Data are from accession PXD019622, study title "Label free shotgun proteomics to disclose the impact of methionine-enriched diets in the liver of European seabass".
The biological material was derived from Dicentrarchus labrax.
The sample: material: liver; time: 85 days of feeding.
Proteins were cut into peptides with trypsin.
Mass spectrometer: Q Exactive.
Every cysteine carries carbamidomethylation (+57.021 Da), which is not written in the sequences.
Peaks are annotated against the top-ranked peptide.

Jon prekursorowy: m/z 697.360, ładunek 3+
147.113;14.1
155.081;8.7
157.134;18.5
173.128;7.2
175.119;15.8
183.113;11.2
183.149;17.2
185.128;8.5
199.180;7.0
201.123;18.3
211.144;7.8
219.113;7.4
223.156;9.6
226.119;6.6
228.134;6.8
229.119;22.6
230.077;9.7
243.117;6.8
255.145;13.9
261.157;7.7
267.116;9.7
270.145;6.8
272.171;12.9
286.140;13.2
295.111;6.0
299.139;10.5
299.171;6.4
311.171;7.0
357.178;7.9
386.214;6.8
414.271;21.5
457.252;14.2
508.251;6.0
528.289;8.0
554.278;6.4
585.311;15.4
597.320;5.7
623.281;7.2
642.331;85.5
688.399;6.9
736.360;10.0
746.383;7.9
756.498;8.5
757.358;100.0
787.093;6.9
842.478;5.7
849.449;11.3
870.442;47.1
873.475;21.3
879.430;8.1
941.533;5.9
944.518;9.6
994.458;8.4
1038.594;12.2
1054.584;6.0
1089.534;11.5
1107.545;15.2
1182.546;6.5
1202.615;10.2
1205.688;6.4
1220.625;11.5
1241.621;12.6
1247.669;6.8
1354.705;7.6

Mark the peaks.
175.12 is y1 +R, 272.17 is y2 +P, 386.21 is y3 +N, 457.25 is y4 +A, 528.29 is y5 +A, 585.31 is y6 +G, 642.33 is y7 +G, 757.36 is y8 +D, 870.44 is y9 +L, 1241.62 is y13, 1354.71 is y14 +I, 746.38 is y15 2+ +H, 229.12 is b2 +LN[Deamidated], 286.14 is b3 +G, 357.18 is b4 +A, 736.36 is b7 +EIH, 849.45 is b8 +I, 1107.55 is b11 +GNS, 554.28 is b11 2+, 1220.63 is b12 +L, 255.15 is y2-NH3, 1089.53 is b11-H2O, 1202.62 is b12-H2O, 201.12 is a2, 230.08 is internal DGG

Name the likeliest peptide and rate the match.
1) LN[Deamidated]GAEIHIGNSLLDGGAANPR, probable

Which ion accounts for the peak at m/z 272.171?
It is y2 at m/z 272.171: the last 2 residues (PR), charge 1+.

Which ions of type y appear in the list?
y1, y2, y3, y4, y5, y6, y7, y8, y9, y13, y14 and y15.

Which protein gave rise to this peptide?
Fucose binding lectin (B5AXH0), residues 97 to 117.

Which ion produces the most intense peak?
m/z 757.358 is labelled y8, which refers to the last 8 residues (DGGAANPR), charge 1+.